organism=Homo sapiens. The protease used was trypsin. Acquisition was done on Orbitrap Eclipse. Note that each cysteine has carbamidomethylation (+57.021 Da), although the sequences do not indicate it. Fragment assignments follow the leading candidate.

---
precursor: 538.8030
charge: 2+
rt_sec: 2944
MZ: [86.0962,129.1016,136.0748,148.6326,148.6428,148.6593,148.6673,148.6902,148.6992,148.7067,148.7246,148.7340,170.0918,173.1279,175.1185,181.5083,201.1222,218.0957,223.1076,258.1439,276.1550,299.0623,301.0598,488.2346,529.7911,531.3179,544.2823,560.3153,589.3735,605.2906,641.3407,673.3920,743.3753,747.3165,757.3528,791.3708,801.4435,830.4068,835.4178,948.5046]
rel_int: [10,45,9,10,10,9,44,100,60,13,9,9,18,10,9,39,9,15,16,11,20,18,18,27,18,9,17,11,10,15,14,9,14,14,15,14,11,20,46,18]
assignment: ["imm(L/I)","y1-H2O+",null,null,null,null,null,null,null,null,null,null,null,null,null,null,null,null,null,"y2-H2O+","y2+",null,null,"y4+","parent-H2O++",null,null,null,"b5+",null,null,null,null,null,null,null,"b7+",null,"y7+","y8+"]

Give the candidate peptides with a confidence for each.
KIFSIPDEK
Confidence in the match: 0.99

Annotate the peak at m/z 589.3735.
The peak at m/z 589.3735 is the ion b5+, which here means the first 5 residues (KIFSI), charge 1+.

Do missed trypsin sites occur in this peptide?
Cleavage did not occur after K1; the total is 1.

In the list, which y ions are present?
y2, y4, y7 and y8.

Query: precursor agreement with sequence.
Since the calculated m/z is 538.8030, the error works out to +0.1 ppm.